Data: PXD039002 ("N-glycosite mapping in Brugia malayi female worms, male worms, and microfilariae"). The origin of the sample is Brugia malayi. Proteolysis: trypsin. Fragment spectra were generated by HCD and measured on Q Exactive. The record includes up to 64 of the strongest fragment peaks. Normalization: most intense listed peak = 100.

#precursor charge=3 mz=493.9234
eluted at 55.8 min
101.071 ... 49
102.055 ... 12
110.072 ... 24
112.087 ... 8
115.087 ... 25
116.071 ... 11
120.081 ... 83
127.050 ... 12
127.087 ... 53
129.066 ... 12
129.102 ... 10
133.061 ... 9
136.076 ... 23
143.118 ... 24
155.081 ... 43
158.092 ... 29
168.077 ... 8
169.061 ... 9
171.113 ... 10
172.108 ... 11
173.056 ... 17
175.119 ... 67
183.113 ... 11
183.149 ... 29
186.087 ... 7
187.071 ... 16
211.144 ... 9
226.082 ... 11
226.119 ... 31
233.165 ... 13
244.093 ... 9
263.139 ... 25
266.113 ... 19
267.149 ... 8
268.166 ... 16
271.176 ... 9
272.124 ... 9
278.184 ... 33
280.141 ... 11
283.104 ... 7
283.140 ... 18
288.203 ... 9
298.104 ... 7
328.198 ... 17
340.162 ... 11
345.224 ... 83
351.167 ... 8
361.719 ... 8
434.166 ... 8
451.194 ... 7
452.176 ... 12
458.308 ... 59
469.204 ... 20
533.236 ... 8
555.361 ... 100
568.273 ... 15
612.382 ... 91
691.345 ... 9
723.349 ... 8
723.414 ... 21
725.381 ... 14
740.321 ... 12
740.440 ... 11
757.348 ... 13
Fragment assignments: imm(Q) = 101.07; imm(E) = 102.06; imm(R-NH3) = 112.09; a2 = 127.09; int(LG-CO) = 143.12; b2 = 155.08; y1-NH3 = 158.09; int(GE-H2O) = 169.06; int(LG) = 171.11; int(GD) = 173.06; y1 = 175.12; int(PL-CO) = 183.15; int(QG) = 186.09; int(GE) = 187.07; int(PL) = 211.14; int(PQ) = 226.12; int(DQ) = 244.09; b3-NH3 = 266.11; int(GPL) = 268.17; y2-NH3 = 271.18; int(VGD) = 272.12; y5 2+ = 278.18; b3 = 283.14; y2 = 288.20; y3-NH3 = 328.20; b4 = 340.16; y3 = 345.22; b5-H2O = 451.19; b5-NH3 = 452.18; y4 = 458.31; b5 = 469.20; y5 = 555.36; b6 = 568.27; y6 = 612.38; y7-NH3 = 723.41; b8 = 740.32; y7 = 740.44
Match: GPQGEVGDQGPLGLR
Certainty: firm, 99%
Mods: none
Calculated mass: 1478.7478 Da
Precursor error: +0.4 ppm
Protein: Bm10491 (Bm10491, A0A0J9YC92)
Location: 81-95
Taxon: Brugia malayi
Neutral mass: 1478.748 Da